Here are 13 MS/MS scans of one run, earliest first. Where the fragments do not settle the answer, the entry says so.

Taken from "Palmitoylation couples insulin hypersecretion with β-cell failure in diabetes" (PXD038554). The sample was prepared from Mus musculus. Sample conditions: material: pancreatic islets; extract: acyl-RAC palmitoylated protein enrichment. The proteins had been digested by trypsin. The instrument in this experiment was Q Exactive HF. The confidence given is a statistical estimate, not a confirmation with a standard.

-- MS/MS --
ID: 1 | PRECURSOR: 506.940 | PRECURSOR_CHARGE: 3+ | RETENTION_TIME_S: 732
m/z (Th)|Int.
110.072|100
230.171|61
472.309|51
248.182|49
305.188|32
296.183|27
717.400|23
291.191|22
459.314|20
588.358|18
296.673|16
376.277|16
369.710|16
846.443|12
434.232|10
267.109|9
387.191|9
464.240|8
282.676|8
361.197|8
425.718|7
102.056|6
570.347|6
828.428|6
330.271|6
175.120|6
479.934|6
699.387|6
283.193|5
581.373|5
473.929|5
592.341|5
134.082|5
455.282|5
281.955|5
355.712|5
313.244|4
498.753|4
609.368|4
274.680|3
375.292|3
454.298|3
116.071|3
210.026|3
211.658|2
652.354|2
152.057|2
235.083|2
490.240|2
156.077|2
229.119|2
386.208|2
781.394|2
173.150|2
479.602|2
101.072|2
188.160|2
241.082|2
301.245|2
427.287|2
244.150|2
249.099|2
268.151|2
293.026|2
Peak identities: y1 +K[TMT6plex] 376.277, y3 +EM[Oxidation] 652.354, y4 +E 781.394, b2 +K[TMT6plex]N 472.309, b3 +H 609.368, b3^2+ 305.188, b4^2+ +E 369.710, b5^2+ +E 434.232, b6^2+ +E 498.753, y2-64 459.314, y3-64 588.358, y4-64 717.400, y5-64 846.443, b2-18 454.298, b2-17 455.282, b3-17 592.341, b3-18^2+ 296.183, b3-17^2+ 296.673, b4-17^2+ 361.197, b5-17^2+ 425.718, b6-17^2+ 490.240, a1 330.271, a3 581.373, int. HE-18 249.099, int. HE 267.109, imm E 102.056, imm H 110.072, cleaved tag 230.171
ID: K[TMT6plex]NHEEEM[Oxidation]K[TMT6plex]
Posterior probability: 60%
Other contenders: [TMT6plex]-KNHEEEM[Oxidation]K[TMT6plex], probability 15%

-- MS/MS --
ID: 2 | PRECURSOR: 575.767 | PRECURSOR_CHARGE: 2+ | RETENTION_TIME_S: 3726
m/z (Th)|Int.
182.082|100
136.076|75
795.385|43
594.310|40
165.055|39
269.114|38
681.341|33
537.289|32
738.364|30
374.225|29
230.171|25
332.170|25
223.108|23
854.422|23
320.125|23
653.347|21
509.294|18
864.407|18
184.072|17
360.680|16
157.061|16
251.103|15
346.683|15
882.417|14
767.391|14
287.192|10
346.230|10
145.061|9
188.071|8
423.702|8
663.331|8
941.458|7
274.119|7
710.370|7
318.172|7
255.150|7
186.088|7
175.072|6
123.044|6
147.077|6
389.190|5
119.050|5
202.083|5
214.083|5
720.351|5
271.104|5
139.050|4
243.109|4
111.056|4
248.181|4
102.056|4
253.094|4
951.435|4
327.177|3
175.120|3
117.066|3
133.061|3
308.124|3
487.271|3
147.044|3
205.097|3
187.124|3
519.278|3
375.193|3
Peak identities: y1 +Y 182.082, y2 +S 269.114, b1 +[TMT6plex]-G 287.192, b2 +S 374.225, b3 +Y 537.289, b4 +G 594.310, b5 +S 681.341, b6 +G 738.364, b7 +G 795.385, b8 +S 882.417, y2-18 251.103, b3-18 519.278, b5-18 663.331, b6-18 720.351, b8-18 864.407, b9-18 951.435, a2 346.230, a3 509.294, a5 653.347, a6 710.370, a7 767.391, a8 854.422, int. GS-28 117.066, int. GS 145.061, int. SS-28 147.077, int. SS-18 157.061, int. SS 175.072, int. GSG-18 184.072, int. GSG 202.083, int. SYG 308.124, imm Y 136.076, cleaved tag 230.171
ID: [TMT6plex]-GSYGSGGSSY
Posterior probability: 99%

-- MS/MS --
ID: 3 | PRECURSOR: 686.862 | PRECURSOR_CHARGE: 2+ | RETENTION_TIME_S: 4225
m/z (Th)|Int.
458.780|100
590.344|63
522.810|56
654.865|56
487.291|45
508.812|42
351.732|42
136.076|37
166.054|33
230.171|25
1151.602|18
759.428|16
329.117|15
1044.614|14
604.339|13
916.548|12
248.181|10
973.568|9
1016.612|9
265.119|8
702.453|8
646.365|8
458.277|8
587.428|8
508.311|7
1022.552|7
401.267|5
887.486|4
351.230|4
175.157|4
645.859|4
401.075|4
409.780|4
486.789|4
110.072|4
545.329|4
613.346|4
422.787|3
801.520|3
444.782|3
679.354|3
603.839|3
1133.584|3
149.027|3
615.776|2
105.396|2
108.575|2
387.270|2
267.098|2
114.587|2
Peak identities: y1 +M[Oxidation] 166.054, y2 +Y 329.117, b1 +[TMT6plex]-K[TMT6plex] 587.428, b2 +D 702.453, b3 +V 801.520, b4 +D 916.548, b4^2+ 458.780, b5 +G 973.568, b5^2+ 487.291, b6 +A 1044.614, b6^2+ 522.810, b7^2+ +Y 604.339, y2-64 265.119, a6 1016.612, prec-64^2+ 654.865, imm Y 136.076, cleaved tag 230.171
ID: [TMT6plex]-K[TMT6plex]DVDGAYM[Oxidation]
Posterior probability: 99%

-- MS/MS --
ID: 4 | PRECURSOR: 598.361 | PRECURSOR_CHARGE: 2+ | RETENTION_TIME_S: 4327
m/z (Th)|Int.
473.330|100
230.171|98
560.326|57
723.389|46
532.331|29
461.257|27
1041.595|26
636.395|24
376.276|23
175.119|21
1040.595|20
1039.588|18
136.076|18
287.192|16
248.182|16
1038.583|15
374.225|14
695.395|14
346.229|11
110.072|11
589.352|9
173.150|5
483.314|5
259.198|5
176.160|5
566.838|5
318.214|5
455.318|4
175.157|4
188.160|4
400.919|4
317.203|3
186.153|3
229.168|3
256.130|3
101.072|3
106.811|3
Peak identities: y1 +K[TMT6plex] 376.276, y2 +P 473.330, y3 +Y 636.395, b1 +[TMT6plex]-G 287.192, b2 +S 374.225, b3 +S 461.257, b4 +V 560.326, b5 +Y 723.389, y2-18 455.318, a1 259.198, a2 346.229, a4 532.331, a5 695.395, prec-18^2+ 589.352, imm Y 136.076, cleaved tag 230.171
ID: [TMT6plex]-GSSVYPK[TMT6plex]
Posterior probability: 99%

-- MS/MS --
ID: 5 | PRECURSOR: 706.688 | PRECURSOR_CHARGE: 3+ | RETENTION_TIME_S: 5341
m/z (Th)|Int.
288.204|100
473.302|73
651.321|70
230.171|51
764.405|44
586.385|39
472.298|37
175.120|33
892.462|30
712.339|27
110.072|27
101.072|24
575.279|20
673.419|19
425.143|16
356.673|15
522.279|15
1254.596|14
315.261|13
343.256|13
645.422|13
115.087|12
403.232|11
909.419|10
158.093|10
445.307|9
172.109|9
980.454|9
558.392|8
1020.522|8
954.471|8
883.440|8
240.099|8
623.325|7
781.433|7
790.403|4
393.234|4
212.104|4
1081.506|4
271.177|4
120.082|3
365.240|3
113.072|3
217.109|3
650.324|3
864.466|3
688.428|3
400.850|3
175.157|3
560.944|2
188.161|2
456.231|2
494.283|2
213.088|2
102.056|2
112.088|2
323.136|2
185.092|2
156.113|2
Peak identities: y1 +R 175.120, y2 +L 288.204, y3 +D 403.232, y5 +GD 575.279, y6 +H 712.339, y6^2+ 356.673, b1 +[TMT6plex]-Y 393.234, b2 +E 522.279, b3 +E 651.321, b4 +L 764.405, b5 +Q 892.462, b6 +Q 1020.522, y1-17 158.093, y2-17 271.177, a1 365.240, a2 494.283, a3 623.325, a5 864.466, int. HGDD 425.143, imm Q 101.072, imm E 102.056, imm H 110.072, imm R-17 112.088, cleaved tag 230.171
ID: [TMT6plex]-YEELQQTAGRHGDDLR as its M+1 isotope
Posterior probability: 85%
Other contenders: [TMT6plex]-YEELQQ[Deamidated]TAGRHGDDLR, probability 5%

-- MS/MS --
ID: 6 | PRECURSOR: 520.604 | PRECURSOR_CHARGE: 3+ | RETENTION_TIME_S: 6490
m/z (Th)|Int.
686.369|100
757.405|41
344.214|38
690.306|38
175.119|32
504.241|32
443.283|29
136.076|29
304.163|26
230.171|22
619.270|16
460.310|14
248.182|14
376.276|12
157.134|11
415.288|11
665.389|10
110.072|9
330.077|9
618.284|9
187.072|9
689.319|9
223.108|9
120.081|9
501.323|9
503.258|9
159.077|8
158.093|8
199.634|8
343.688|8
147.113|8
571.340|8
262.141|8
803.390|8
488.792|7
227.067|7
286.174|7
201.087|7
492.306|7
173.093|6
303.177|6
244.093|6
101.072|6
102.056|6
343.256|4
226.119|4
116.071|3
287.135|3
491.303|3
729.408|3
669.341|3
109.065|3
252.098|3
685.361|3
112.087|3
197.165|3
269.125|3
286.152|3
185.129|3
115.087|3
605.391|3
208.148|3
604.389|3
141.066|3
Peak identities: y1 +R 175.119, y2 +Q[Deamidated] 304.163, y4 +AE 504.241, y5 +D 619.270, y6 +A 690.306, y7 +I 803.390, b1 +[TMT6plex]-N 344.214, b2 +V 443.283, b3 +Q 571.340, b4 +D 686.369, b5 +A 757.405, y1-17 158.093, y2-18 286.152, y2-17 287.135, b4-17 669.341, a2 415.288, a5 729.408, int. AI-28 157.134, int. DA-28 159.077, int. AE-28 173.093, int. AI 185.129, int. DA 187.072, int. AE 201.087, int. QD 244.093, imm Q 101.072, imm E 102.056, imm R-17 112.087, cleaved tag 230.171
ID: [TMT6plex]-NVQDAIADAEQ[Deamidated]R
Posterior probability: 98%

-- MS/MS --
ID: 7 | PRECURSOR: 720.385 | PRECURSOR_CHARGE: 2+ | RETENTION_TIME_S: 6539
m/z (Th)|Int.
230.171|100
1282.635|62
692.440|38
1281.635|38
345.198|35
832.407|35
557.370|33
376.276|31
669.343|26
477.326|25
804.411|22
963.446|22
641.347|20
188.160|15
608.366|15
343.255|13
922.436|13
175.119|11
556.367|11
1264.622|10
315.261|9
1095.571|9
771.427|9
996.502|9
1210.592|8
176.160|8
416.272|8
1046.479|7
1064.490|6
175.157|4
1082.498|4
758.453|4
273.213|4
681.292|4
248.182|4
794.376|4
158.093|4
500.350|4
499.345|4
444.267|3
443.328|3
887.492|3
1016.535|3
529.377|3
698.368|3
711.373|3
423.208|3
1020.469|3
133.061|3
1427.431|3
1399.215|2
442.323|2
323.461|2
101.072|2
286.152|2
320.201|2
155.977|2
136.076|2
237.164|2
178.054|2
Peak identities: y1 +K[TMT6plex] 376.276, y2 +T 477.326, y3 +M 608.366, y4 +Y 771.427, y7 +D[Dehydrated]GA 996.502, y8 +V 1095.571, b1 +[TMT6plex]-D 345.198, b2 +V 444.267, b5 +D[Dehydrated]GA 669.343, b6 +Y 832.407, b7 +M 963.446, b8 +T 1064.490, b8-18 1046.479, a2 416.272, a5 641.347, a6 804.411, prec-18^2+ 711.373, imm Y 136.076, cleaved tag 230.171
ID: [TMT6plex]-DVD[Dehydrated]GAYMTK[TMT6plex]
Posterior probability: 85%

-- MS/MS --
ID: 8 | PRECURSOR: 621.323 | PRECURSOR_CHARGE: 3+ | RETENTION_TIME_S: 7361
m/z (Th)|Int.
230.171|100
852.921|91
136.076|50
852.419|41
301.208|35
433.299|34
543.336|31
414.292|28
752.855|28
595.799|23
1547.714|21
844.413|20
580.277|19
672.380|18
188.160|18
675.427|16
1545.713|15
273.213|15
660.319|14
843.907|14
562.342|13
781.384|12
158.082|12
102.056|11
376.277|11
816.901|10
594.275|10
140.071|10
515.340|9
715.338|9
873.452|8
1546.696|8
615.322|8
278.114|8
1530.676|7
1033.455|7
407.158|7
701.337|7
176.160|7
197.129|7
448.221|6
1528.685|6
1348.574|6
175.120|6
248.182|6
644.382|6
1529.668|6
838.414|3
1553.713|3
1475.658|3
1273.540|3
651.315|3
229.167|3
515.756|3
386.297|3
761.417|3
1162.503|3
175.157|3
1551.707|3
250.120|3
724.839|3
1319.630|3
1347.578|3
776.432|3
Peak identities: y1 +K[TMT6plex] 376.277, y2 +G 433.299, y3 +E 562.342, y4 +L 675.427, y8^2+ 595.799, y9 +E 1319.630, y9^2+ 660.319, y10^2+ +E 724.839, y11^2+ +L 781.384, b1 +[TMT6plex]-A 301.208, b2 +L 414.292, b3 +E 543.336, b4 +E 672.380, b6 +SN 873.452, y9-18^2+ 651.315, a1 273.213, a2 386.297, a3 515.340, a4 644.382, prec-18^3+ 615.322, imm E 102.056, imm Y 136.076, cleaved tag 230.171
ID: [TMT6plex]-ALEESNYELEGK[TMT6plex] with a sodium ion in place of a proton (+21.982 Da); the site is not settled
Posterior probability: 90%

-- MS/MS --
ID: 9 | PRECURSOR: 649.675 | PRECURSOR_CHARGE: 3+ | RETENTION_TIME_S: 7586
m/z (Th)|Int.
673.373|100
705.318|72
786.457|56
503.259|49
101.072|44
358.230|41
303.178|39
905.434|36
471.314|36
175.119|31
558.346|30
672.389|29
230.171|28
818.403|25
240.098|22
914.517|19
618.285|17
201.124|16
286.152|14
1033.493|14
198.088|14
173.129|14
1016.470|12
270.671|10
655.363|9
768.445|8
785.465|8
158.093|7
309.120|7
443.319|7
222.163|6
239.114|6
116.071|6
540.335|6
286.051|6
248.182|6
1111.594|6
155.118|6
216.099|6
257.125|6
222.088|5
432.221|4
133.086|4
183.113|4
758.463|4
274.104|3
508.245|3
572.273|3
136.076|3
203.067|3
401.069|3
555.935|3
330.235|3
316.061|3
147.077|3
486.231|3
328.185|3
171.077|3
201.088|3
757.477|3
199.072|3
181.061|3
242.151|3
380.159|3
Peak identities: y1 +R 175.119, y2 +Q 303.178, y3 +E 432.221, y4 +A 503.259, y5 +D 618.285, y6 +S 705.318, y7 +I 818.403, y8 +S 905.434, y9 +Q 1033.493, b1 +[TMT6plex]-Q 358.230, b2 +I 471.314, b3 +S 558.346, b4 +N[Deamidated] 673.373, b5 +L 786.457, b6 +Q 914.517, y1-17 158.093, y2-17 286.152, y4-17 486.231, y9-17 1016.470, y9-18^2+ 508.245, y10-18^2+ 572.273, b3-18 540.335, b4-18 655.363, b5-18 768.445, b8-18 1111.594, a1 330.235, a2 443.319, a5 758.463, int. IS-28 173.129, int. IS-18 183.113, int. QS-18 198.088, int. AE 201.088, int. IS 201.124, int. SN[Deamidated] 203.067, int. QS 216.099, int. LQ 242.151, int. QQ 257.125, int. SDA 274.104, imm Q 101.072, cleaved tag 230.171
ID: [TMT6plex]-QISN[Deamidated]LQQSISDAEQR
Posterior probability: 95%

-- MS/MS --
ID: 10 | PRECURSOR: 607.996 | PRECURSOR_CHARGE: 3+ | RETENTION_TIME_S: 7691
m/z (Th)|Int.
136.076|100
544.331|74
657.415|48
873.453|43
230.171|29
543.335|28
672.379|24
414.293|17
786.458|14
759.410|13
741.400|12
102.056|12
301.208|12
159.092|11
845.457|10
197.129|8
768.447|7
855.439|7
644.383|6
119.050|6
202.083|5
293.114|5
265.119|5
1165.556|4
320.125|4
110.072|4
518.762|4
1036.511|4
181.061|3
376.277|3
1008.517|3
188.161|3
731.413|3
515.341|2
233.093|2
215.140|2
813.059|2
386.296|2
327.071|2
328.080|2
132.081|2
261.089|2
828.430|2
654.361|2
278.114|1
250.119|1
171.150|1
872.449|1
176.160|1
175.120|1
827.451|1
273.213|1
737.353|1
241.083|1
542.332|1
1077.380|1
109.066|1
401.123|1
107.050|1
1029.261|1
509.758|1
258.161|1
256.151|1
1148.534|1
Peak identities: y1 +K[TMT6plex] 376.277, y3 +E[Dehydrated]G 544.331, y4 +L 657.415, y5 +E 786.458, b1 +[TMT6plex]-A 301.208, b2 +L 414.293, b3 +E 543.335, b4 +E 672.379, b5 +S 759.410, b6 +N 873.453, b7 +Y 1036.511, b8 +E 1165.556, y5-18 768.447, b4-18 654.361, b5-18 741.400, b6-18 855.439, b8-17 1148.534, a1 273.213, a2 386.296, a3 515.341, a4 644.383, a5 731.413, a6 845.457, a7 1008.517, int. SN 202.083, int. NY-28 250.119, int. YE-28 265.119, int. NY 278.114, int. YE 293.114, imm E 102.056, imm Y 136.076, cleaved tag 230.171
ID: [TMT6plex]-ALEESNYELE[Dehydrated]GK[TMT6plex]
Posterior probability: 90%

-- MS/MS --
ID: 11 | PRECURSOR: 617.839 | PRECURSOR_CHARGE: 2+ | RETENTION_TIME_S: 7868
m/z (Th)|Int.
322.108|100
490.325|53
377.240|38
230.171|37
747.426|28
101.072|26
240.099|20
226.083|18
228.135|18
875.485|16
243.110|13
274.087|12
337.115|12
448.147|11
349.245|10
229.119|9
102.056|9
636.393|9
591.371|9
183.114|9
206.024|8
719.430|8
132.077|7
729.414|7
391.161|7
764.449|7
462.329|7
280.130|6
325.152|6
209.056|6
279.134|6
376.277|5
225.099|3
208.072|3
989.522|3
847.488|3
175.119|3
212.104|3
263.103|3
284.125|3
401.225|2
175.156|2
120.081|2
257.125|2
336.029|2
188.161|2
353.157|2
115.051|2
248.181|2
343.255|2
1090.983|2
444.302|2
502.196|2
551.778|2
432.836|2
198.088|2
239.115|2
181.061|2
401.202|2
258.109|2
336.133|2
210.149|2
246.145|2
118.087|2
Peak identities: y1 +V 118.087, y2 +Q 246.145, b1 +[TMT6plex]-F 377.240, b2 +L 490.325, b4 +EQ 747.426, b5 +Q 875.485, b6 +N 989.522, y2-18 228.135, y2-17 229.119, b4-18 729.414, a1 349.245, a2 462.329, a3 591.371, a4 719.430, a5 847.488, imm Q 101.072, imm E 102.056, imm F 120.081, cleaved tag 230.171
ID: [TMT6plex]-FLEQQNQV
Posterior probability: 99%

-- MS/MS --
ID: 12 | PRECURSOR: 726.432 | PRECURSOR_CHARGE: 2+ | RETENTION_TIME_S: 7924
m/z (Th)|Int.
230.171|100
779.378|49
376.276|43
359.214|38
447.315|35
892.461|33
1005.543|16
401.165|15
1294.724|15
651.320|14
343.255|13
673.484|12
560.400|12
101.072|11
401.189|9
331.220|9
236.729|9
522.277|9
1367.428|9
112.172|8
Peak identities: y1 +K[TMT6plex] 376.276, y2 +A 447.315, y3 +I 560.400, y4 +L 673.484, b1 +[TMT6plex]-E 359.214, b2 +Y 522.277, b3 +E 651.320, b4 +Q 779.378, b5 +L 892.461, b6 +I 1005.543, a1 331.220, imm Q 101.072, cleaved tag 230.171
ID: [TMT6plex]-EYEQLIAK[TMT6plex]
Posterior probability: 99%

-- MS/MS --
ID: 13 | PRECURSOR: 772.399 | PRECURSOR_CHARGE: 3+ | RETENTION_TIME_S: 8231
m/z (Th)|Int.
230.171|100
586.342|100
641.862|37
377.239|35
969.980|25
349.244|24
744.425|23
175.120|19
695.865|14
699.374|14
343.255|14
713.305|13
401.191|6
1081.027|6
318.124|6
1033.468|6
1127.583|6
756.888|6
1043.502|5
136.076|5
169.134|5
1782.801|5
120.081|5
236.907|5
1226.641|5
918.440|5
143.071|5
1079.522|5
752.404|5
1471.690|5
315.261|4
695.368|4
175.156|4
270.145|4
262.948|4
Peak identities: y1 +R 175.120, y6 713.305, y9^2+ +K[TMT6plex]IV 641.862, y10^2+ +D 699.374, y11^2+ +D 756.888, y15^2+ 969.980, b1 +[TMT6plex]-F 377.239, b6 918.440, b7 +D 1033.468, b8^2+ +K[TMT6plex] 695.865, b9^2+ +I 752.404, y2-17 318.124, a1 349.244, imm F 120.081, imm Y 136.076, cleaved tag 230.171
ID: [TMT6plex]-FPVDDDDK[TMT6plex]IVGGYTC[Carbamidomethyl]R
Posterior probability: 99%